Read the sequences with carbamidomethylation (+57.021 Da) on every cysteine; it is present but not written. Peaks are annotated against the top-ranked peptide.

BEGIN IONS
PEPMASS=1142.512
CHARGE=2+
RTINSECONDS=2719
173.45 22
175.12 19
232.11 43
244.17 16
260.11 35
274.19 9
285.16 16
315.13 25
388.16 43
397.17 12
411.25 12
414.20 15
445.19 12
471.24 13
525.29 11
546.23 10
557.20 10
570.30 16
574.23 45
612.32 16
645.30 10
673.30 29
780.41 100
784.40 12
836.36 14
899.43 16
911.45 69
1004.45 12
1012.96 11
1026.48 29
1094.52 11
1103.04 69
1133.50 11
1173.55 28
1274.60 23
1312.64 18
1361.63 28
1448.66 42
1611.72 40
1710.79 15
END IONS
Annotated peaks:
mz,ion
175.12,y1
232.11,a2
260.11,b2
274.19,y2
285.16,internal-VQG
315.13,internal-QGE
388.16,b3
411.25,y3
414.20,internal-VQGE
445.19,b4
525.29,y4
546.23,a5
557.20,b5-NH3
574.23,b5
612.32,y5
645.30,a6
673.30,b6
780.41,y7
836.36,b7
911.45,y8
1004.45,y18-NH3++
1012.96,y18++
1026.48,y9
1133.50,parent-H2O++
1173.55,y10
1274.60,y11
1361.63,y12
1448.66,y13
1611.72,y14
1710.79,y15
Interpretation: CVQGEVYSSTFDMPASNHVR, probability 0.99
Modified residues: only the fixed ones | Monoisotopic mass: 2283.0049 Da | Intensity explained: 79% | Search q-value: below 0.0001 | Measured neutral mass: 2283.009 Da

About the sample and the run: The study covers Sulfurospirillum multivorans and Sulfurospirillum cavolei NBRC 109482. Proteomics of Sulfurospirillum multivorans and Sulfurospirillum cavolei to study fermentative hydrogen production. Cells were grown on pyruvate alone (fermentation) or pyruvate with fumarate as electron acceptor (respiration), and their proteomes were compared to identify the hydrogenase and enzymes involved in fermentation. Conditions of this sample: material: cells; extract: crude extract, short SDS gel cleanup. Cleavage enzyme: trypsin. Instrument: Orbitrap Fusion, HCD.